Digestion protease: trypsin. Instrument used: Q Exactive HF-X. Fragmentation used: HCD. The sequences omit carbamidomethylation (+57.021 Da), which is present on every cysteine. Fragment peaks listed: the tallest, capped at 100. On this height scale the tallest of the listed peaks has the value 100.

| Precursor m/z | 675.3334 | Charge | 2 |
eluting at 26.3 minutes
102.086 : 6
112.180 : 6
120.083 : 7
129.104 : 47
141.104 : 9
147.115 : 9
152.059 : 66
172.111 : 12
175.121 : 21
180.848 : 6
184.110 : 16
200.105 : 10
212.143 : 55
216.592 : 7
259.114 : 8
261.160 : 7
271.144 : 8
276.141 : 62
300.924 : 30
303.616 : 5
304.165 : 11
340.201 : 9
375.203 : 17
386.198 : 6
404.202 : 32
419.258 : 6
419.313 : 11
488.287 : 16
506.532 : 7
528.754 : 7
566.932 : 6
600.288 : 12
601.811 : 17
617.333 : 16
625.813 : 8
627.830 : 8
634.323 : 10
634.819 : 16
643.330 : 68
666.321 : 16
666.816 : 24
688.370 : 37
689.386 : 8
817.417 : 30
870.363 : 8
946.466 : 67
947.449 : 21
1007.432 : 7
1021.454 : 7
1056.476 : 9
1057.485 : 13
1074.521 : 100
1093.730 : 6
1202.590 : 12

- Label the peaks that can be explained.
  1074.52 [y9]; 643.33 [parent-CH4SO++]; 946.47 [y8]; 276.14 [b2]; 212.14 [b2-CH4SO]; 688.37 [y6]; 404.20 [b3]; 817.42 [y7]; 666.82 [parent-NH3++]; 175.12 [y1]; 601.81 [y10++]; 375.20 [y3]; 666.32 [parent-H2O++]; 617.33 [y5]; 488.29 [y4]; 1057.49 [y9-NH3]; 304.17 [y2]; 340.20 [b3-CH4SO]; 259.11 [b2-NH3]; 528.75 [y9-H2O++]

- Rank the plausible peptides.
  1. M[Oxidation]KQEEAELAER, probability 99%